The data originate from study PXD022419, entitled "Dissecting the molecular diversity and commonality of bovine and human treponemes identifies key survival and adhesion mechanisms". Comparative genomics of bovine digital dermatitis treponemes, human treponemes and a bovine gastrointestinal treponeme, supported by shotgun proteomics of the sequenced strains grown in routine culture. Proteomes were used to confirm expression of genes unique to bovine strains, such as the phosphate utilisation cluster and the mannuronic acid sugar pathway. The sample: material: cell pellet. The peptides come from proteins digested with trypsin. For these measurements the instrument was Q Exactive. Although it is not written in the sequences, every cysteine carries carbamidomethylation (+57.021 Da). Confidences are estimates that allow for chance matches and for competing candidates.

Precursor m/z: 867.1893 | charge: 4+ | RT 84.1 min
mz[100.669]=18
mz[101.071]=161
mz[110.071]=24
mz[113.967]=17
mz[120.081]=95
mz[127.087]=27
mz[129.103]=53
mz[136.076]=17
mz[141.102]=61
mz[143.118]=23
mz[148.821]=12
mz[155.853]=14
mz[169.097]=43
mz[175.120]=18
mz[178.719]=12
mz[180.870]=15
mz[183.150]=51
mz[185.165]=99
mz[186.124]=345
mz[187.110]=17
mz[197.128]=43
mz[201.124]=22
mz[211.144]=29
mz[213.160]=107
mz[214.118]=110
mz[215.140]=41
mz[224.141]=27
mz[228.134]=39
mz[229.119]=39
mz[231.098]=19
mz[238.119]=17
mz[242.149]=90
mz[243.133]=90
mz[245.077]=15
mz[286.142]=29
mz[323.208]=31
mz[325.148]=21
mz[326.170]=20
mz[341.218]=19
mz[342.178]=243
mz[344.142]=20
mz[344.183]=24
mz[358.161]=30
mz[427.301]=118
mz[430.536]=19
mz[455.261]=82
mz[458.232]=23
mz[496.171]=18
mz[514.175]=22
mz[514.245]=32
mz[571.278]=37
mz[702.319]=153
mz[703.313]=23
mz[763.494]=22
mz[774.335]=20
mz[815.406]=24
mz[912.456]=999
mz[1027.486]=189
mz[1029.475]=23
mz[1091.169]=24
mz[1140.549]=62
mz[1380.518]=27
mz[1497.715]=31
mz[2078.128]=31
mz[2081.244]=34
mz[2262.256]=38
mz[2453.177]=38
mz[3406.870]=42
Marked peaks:
y1 175.120
y4 571.278
y4 2+ 286.142
y5 702.319
y6 815.406
y7 912.456
y8 1027.486
y8 2+ 514.245
y9 1140.549
y12 1497.715
b2 214.118
b3 342.178
b4 455.261
b3-NH3 325.148
a2 186.124
internal SV-H2O 169.097
internal PI-CO 183.150
internal LV-CO 185.165
internal SV 187.110
internal LD-CO 201.124
internal PI 211.144
internal LV 213.160
internal IE-CO 215.140
internal VQ 228.134
internal LD 229.119
internal TE 231.098
internal QL 242.149
internal IE 243.133
internal ED 245.077
internal LDP 326.170
internal VQL 341.218
internal TEL 344.183
internal ELD 358.161
Q immonium 101.071
H immonium 110.071
Sequence: NVQLVIEGEDTELDKSVVEDLLDPIMHCVR - 0.90
Formula: C148H245N39O52S2
Error: +3.3 ppm
Observed mass: 3464.728 Da
Order not shown by the fragments: N1-V2, V5-V18, E19-L21, H27-V29